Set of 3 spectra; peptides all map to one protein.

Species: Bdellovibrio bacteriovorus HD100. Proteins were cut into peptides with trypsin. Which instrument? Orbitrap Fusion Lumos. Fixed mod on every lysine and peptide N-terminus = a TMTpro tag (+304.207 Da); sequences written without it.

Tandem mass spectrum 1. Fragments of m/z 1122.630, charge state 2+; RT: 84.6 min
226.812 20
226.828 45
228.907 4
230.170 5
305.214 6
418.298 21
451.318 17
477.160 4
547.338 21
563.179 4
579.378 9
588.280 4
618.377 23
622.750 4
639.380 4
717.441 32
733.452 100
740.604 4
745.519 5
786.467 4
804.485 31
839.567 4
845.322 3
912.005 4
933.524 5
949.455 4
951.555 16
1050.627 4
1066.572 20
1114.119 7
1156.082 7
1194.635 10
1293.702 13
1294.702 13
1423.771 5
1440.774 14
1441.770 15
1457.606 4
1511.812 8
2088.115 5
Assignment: LEAVSFDQVFAPGQK
Posterior probability: 0.99
Interpreted peaks: {"733.452": "y4", "717.441": "b4", "804.485": "b5", "618.377": "b3", "547.338": "b2", "418.298": "b1", "1066.572": "b7", "451.318": "y1", "951.555": "b6", "1441.770": "b10 M+1", "1440.774": "b10", "1294.702": "b9 M+1", "1293.702": "b9", "1194.635": "b8", "579.378": "y2", "1511.812": "b11", "1114.119": "prec-NH3 2+", "305.214": "intact tag", "933.524": "b6-H2O", "1050.627": "y7", "786.467": "b5-H2O"}

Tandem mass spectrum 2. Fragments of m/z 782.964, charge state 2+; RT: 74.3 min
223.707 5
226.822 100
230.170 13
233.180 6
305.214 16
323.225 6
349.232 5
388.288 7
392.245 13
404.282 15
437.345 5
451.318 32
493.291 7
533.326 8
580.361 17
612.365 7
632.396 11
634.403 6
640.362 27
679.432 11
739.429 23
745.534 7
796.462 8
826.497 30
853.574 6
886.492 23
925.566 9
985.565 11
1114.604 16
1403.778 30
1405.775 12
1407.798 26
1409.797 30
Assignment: STFVFVEK
Posterior probability: 0.99
Interpreted peaks: {"451.318": "y1", "826.497": "y4", "640.362": "b3", "739.429": "b4", "886.492": "b5", "580.361": "y2", "1114.604": "b7", "305.214": "intact tag", "392.245": "b1", "985.565": "b6", "679.432": "y3", "925.566": "y5", "493.291": "b2", "612.365": "a3"}

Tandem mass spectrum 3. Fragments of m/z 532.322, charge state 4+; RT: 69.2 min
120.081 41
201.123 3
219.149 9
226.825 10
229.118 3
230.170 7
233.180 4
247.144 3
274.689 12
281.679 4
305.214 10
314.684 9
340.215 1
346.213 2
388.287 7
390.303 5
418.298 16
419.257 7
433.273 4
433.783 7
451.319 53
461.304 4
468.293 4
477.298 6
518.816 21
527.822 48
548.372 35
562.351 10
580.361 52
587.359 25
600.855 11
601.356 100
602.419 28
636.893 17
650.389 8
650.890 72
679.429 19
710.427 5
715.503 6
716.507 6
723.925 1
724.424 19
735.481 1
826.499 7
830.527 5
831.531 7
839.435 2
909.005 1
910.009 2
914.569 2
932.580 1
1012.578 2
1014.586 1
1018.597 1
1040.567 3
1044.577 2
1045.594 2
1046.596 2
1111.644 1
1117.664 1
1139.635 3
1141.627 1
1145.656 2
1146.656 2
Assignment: EKSTFVFVEK
Posterior probability: 0.99
Interpreted peaks: {"601.356": "b5 2+", "650.890": "b6 2+", "451.319": "y1", "580.361": "y2", "527.822": "b4 2+", "120.081": "immonium F", "518.816": "b4-H2O 2+", "724.424": "b7 2+", "679.429": "y3", "562.351": "y2-H2O", "305.214": "intact tag", "219.149": "FV-CO internal", "826.499": "y4", "433.783": "b2 2+", "477.298": "b3 2+", "468.293": "b3-H2O 2+", "281.679": "y2-H2O 2+", "229.118": "VE internal", "247.144": "FV internal", "201.123": "VE-CO internal", "346.213": "VFV internal", "340.215": "y3 2+"}

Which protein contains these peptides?
EF-hand domain-containing protein (Bd2723, Q6MJP7).

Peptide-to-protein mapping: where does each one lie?
LEAVSFDQVFAPGQK (160-174), EKSTFVFVEK (357-366), STFVFVEK (359-366).

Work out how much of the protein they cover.
7% (25 of 384 residues).